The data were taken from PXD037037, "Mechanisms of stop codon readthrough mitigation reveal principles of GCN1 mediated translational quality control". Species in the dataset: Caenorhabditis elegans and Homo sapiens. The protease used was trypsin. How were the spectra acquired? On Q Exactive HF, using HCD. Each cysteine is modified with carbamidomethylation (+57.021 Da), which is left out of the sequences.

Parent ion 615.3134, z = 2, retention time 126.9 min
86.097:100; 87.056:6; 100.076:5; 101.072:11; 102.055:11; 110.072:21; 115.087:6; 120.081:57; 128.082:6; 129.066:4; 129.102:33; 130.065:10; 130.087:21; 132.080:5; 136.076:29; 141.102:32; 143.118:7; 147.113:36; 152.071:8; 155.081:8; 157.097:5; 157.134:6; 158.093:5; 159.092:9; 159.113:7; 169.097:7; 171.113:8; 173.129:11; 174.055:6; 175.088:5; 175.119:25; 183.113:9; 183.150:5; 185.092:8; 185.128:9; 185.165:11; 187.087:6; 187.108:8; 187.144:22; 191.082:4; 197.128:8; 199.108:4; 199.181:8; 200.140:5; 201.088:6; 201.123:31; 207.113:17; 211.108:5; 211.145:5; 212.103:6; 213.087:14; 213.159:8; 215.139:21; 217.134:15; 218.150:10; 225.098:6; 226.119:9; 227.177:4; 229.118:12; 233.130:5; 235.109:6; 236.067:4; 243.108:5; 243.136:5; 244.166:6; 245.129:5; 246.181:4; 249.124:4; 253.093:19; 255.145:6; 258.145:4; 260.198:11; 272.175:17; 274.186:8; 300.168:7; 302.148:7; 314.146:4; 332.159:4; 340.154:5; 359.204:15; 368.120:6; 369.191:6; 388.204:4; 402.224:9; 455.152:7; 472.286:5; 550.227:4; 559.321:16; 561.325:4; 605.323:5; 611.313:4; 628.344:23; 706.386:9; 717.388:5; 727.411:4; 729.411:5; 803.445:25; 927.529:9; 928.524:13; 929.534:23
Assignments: [(86.10, "L/I immonium"), (120.08, "F immonium"), (175.12, "y1"), (803.45, "y7"), (272.18, "y2"), (559.32, "y5"), (359.20, "y3"), (213.09, "a2"), (101.07, "Q immonium"), (102.06, "E immonium"), (402.22, "y7++"), (706.39, "y6"), (255.15, "y2-NH3"), (340.15, "b3"), (472.29, "y4"), (158.09, "y1-NH3"), (332.16, "int. SPF")]
Candidate peptides: {"[Gln->pyro-Glu]-QEVSPFSISPR": "99%"}
Modified residues: cyclisation to pyroglutamate on the N-terminus | Elemental formula: C55H84N14O18 | Theoretical neutral mass: 1228.6088 Da | Error: +2.8 ppm | Protein: carnitine O-palmitoyltransferase (cpt-1, Q9U2F2) | Protein's organism: Caenorhabditis elegans | Observed mass: 1228.612 Da